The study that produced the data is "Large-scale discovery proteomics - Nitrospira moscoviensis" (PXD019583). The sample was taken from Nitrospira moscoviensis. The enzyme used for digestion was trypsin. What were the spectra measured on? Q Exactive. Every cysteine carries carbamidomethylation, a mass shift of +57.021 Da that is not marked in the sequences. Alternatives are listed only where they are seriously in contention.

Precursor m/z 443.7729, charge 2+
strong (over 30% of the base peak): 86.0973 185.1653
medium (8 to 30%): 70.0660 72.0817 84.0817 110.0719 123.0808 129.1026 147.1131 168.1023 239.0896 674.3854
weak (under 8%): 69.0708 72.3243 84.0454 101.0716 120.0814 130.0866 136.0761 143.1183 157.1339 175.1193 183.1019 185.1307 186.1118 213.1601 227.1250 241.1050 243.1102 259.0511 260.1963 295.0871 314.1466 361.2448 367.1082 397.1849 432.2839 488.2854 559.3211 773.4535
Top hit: IVNQATLK, 99%
Precursor mass error: +3.2 ppm
Share of listed intensity explained: 63%
Cleavages seen: 6 of 7
Protein match: gamma-glutamyl-gamma-aminobutyrate hydrolase (NITMOv2_0185, A0A0K2G6R9)
Protein positions: 168-175
Species: Nitrospira moscoviensis
Residues the ladder does not order: N3-Q4
Fragment annotation: immonium V at 72.0817, immonium Q-17 at 84.0454, immonium K-17 at 84.0817, immonium L/I at 86.0973, immonium Q at 101.0716, y1-18 at 129.1026, y1-17 at 130.0866, y1 at 147.1131, a2 at 185.1653, b2 at 213.1601, internal NQ at 243.1102, y2 at 260.1963, internal NQA at 314.1466, y3 at 361.2448, y4 at 432.2839, y6 at 674.3854, y7 at 773.4535